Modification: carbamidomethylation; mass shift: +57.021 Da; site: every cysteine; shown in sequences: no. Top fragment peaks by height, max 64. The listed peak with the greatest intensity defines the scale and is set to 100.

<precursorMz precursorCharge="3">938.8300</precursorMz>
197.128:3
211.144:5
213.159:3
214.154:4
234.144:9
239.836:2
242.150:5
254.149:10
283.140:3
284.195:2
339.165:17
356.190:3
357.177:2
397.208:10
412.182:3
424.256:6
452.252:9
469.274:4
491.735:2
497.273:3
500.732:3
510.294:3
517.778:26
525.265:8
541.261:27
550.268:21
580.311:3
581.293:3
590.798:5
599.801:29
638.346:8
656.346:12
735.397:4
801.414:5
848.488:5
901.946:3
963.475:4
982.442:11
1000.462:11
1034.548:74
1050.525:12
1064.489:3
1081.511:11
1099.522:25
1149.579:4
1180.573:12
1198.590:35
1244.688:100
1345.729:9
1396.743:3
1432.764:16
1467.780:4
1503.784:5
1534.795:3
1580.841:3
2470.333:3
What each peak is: y2 +SK (234.144); y3 +Y (397.208); y4 +I (510.294); y9 (1034.548); y9++ (517.778); y11 +PI (1244.688); y12 +T (1345.729); y13 +S (1432.764); y14 +A (1503.784); b2 +QL (242.150); b3 +N (356.190); b4 +I (469.274); b9 (1000.462); b10 +V (1099.522); b11 +V (1198.590); y6-NH3 (735.397); b3-NH3 (339.165); b4-NH3 (452.252); b5-H2O (580.311); b5-NH3 (581.293); b9-H2O (982.442); b10-H2O (1081.511); b11-H2O (1180.573); a2 (214.154); internal PI (211.144); internal VI (213.159); internal PGQ (283.140); internal VIA (284.195); internal NIE (357.177); internal PGQE (412.182); internal PGQEL (525.265); internal PGQELI (638.346)
Proposed peptides:
- QLNIEEGDTVVIASTPIPGQELIYSK	secure
Formula: C125H204N30O43
Calculated monoisotopic mass: 2813.4699 Da
Error: -0.6 ppm
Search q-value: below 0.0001
From protein: Ribonuclease J2 (rnjB, O31760)
Protein's organism: Bacillus subtilis
Measured neutral mass: 2813.468 Da
Stretches of unproven order: Q1-L2, E5-T9, P16-I17, P18-L22, S25-K26

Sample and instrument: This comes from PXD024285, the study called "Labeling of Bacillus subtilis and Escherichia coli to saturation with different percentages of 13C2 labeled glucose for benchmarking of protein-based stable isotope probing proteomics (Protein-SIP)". Species in the dataset: Escherichia coli and Bacillus subtilis subsp. subtilis 6051-HGW. Sample conditions: strain: ATCC 6051; material: cells; medium: Bacillus minimal medium with glucose; treatment: glucose-2-13C labeling; dose: 0% 13C2 glucose (natural abundance). Enzymatic digestion was performed using trypsin. Tandem mass spectra were obtained on Q Exactive Plus by means of HCD fragmentation.